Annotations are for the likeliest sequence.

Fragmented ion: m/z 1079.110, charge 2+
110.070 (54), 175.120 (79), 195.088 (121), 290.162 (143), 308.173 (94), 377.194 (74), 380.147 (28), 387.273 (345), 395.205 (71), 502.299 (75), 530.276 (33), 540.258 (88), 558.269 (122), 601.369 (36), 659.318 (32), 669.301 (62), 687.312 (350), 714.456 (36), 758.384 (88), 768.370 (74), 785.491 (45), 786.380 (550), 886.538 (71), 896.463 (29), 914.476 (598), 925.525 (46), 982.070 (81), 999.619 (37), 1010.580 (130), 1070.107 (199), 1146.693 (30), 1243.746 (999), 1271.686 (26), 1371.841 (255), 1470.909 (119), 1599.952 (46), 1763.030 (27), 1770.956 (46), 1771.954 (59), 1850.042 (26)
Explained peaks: 175.120 y1 +R | 387.273 y3 +IV | 502.299 y4 +D | 601.369 y5 +V | 714.456 y6 +L | 785.491 y7 +A | 886.538 y8 +T | 999.619 y9 +L | 1146.693 y10 +F | 1243.746 y11 +P | 1371.841 y12 +K | 1470.909 y13 +V | 1599.952 y14 +E | 1763.030 y15 +Y | 1850.042 y16 +S | 925.525 y16^2 | 982.070 y17^2 +L | 1010.580 y18^2 +G | 195.088 b2 +HG | 308.173 b3 +L | 395.205 b4 +S | 558.269 b5 +Y | 687.312 b6 +E | 786.380 b7 +V | 914.476 b8 +K | 1271.686 b11 +PFL | 1770.956 b16 | 290.162 b3-H2O | 377.194 b4-H2O | 540.258 b5-H2O | 669.301 b6-H2O | 768.370 b7-H2O | 896.463 b8-H2O | 530.276 a5 | 659.318 a6 | 758.384 a7 | 1070.107 p-H2O^2 | 380.147 internal-SYE | 110.070 imm H | 1771.954 b16 isotope
Rank 1: HGLSYEVKPFLTALVDIVR
Match confidence: very strong, 99%
PTMs: none | Elemental formula: C101H161N25O27 | Calculated monoisotopic mass: 2156.1994 Da | Precursor neutral mass: 2156.205 Da | Order not fixed by the main ion series: I17-V18

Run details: The biological material was derived from Homo sapiens. Digest: trypsin. The technique used to fragment the peptides was HCD.